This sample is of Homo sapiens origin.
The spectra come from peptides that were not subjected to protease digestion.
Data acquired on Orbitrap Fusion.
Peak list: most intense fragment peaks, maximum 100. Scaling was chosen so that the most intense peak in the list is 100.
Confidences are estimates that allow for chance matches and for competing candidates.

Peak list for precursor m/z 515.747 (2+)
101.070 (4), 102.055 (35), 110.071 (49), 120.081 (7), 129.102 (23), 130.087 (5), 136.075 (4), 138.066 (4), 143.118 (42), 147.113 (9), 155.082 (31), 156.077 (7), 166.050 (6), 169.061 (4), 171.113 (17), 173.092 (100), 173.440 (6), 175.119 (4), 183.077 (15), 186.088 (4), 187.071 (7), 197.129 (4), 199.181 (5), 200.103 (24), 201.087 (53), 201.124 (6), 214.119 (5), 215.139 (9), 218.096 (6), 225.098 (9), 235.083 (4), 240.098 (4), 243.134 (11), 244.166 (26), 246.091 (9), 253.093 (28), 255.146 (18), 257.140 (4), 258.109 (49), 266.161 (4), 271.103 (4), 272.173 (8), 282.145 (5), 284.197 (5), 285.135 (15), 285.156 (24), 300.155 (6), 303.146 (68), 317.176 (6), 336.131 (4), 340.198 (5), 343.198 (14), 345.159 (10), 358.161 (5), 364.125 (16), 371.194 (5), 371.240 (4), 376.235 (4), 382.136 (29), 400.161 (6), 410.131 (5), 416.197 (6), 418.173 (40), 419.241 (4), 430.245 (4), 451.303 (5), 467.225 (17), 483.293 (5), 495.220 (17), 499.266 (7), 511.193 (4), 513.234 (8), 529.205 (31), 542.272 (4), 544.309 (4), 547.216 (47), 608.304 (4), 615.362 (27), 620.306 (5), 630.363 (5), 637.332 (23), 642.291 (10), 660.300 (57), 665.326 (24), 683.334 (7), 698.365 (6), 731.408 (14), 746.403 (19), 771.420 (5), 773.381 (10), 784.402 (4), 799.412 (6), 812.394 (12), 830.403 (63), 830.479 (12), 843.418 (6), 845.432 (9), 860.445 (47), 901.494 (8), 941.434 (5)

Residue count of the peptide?
The peptide is 9 residues long.

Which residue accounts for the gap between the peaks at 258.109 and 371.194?
The difference is 113.085, which corresponds to leucine or isoleucine (L/I), residue mass 113.084.

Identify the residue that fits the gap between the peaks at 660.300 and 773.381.
The residue matching the gap of 113.081 is leucine or isoleucine (L/I), residue mass 113.084.

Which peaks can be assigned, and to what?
[(303.146, "y2"), (418.173, "y3"), (547.216, "y4"), (660.300, "y5"), (773.381, "y6"), (830.403, "y7"), (201.087, "b2"), (258.109, "b3"), (371.194, "b4"), (285.135, "y2-H2O"), (400.161, "y3-H2O"), (529.205, "y4-H2O"), (642.291, "y5-H2O"), (812.394, "y7-H2O"), (941.434, "y8-H2O"), (183.077, "b2-H2O"), (240.098, "b3-H2O"), (173.092, "a2"), (343.198, "a4"), (143.118, "internal-GL-CO"), (169.061, "internal-EG-H2O"), (171.113, "internal-GL"), (187.071, "internal-EG"), (215.139, "internal-IE-CO"), (225.098, "internal-DH-CO"), (243.134, "internal-IE"), (253.093, "internal-DH"), (282.145, "internal-EGL-H2O"), (284.197, "internal-GLI"), (300.155, "internal-EGL"), (358.161, "internal-IED"), (364.125, "internal-EDH-H2O"), (382.136, "internal-EDH"), (495.220, "internal-IEDH"), (102.055, "immonium E"), (110.071, "immonium H"), (120.081, "immonium F")]

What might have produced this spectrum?
AEGLIEDHF (confidence 99%)

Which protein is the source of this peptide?
Endoplasmic reticulum aminopeptidase 1 (ERAP1, Q9NZ08), residues 228 to 236.

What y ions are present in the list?
y2, y3, y4, y5, y6 and y7.

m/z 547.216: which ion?
m/z 547.216, ion y4, the last 4 residues (EDHF), charge 1+.